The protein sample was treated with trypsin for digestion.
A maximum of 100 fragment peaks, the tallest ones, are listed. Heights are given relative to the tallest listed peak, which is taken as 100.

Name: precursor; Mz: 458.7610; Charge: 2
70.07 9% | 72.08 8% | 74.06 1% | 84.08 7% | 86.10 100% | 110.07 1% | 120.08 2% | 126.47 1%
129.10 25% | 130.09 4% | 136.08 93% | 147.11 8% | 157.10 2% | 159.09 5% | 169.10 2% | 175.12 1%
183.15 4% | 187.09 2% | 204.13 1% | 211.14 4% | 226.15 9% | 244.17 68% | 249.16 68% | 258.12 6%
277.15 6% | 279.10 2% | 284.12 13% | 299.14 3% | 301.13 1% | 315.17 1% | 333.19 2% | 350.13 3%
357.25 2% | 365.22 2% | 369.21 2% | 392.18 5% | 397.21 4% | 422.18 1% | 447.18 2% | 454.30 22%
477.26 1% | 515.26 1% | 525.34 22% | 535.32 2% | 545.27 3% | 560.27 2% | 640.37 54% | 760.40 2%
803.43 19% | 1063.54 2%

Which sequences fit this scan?
LYDAPLPK (0.99)

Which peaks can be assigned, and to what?
- 70.07: Imm-P
- 84.08: Imm-K-NH3
- 86.10: Imm-L/I
- 129.10: y1-H2O
- 130.09: y1-NH3
- 136.08: Imm-Y
- 147.11: y1
- 169.10: internal-AP
- 183.15: internal-PL-CO
- 211.14: internal-PL
- 226.15: y2-H2O
- 244.17: y2
- 249.16: a2
- 277.15: b2
- 279.10: internal-YD
- 284.12: internal-DAP
- 350.13: internal-YDA
- 357.25: y3
- 392.18: b3
- 397.21: internal-DAPL
- 454.30: y4
- 525.34: y5
- 560.27: b5
- 640.37: y6
- 803.43: y7